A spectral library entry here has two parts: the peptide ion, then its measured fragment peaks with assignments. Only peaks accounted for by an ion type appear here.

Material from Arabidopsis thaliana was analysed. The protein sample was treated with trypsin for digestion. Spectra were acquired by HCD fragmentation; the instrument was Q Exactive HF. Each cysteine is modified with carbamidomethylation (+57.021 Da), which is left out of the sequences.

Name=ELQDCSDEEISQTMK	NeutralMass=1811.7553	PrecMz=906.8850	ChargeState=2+
m/z | Relative | Ion
--- | --- | ---
101.071 | 28 | immonium Q
215.140 | 32 | a2
225.124 | 24 | b2-H2O
278.152 | 17 | y2
353.182 | 74 | b3-H2O
379.201 | 40 | y3
468.205 | 24 | b4-H2O
594.294 | 100 | y5
628.234 | 22 | b5-H2O
707.375 | 67 | y6
836.424 | 22 | y7
1080.480 | 40 | y9
1167.528 | 69 | y10
1327.537 | 64 | y11
1442.581 | 95 | y12
//
How sure: 99%

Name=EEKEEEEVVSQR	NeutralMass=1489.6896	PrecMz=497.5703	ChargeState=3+
m/z | Relative | Ion
--- | --- | ---
102.055 | 22 | a1
175.119 | 16 | y1
241.082 | 9 | b2-H2O
303.177 | 5 | y2
390.209 | 79 | y3
489.278 | 100 | y4
588.343 | 23 | y5
627.267 | 15 | b5-H2O
645.277 | 9 | b5
717.387 | 5 | y6
756.308 | 11 | b6-H2O
885.346 | 11 | b7-H2O
903.357 | 9 | b7
//
How sure: 99%